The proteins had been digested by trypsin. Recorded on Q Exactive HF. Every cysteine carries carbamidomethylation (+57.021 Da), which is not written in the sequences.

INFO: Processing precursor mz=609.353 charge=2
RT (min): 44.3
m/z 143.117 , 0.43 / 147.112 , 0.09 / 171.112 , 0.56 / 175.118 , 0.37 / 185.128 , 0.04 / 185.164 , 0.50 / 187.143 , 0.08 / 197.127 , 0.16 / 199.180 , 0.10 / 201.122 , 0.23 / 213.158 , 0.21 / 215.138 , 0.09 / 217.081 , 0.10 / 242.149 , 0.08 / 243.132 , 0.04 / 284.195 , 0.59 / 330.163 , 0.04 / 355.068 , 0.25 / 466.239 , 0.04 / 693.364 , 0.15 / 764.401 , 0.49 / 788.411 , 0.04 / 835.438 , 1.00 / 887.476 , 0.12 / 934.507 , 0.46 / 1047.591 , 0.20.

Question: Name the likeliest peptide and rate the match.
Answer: {"AVLVAANLYQR": "very strong, 99%"}

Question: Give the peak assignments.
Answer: 175.12 -> y1, 466.24 -> y3, 693.36 -> y5, 764.40 -> y6, 835.44 -> y7, 934.51 -> y8, 1047.59 -> y9, 171.11 -> b2, 284.20 -> b3, 143.12 -> a2, 185.16 -> int(VL-CO), 213.16 -> int(VL), 242.15 -> int(VAA)

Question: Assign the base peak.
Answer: The signal at m/z 835.438 is annotated y7: the last 7 residues (AANLYQR), charge 1+.

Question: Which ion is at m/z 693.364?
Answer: Peak at m/z 693.364, assigned y5: the last 5 residues (NLYQR), charge 1+.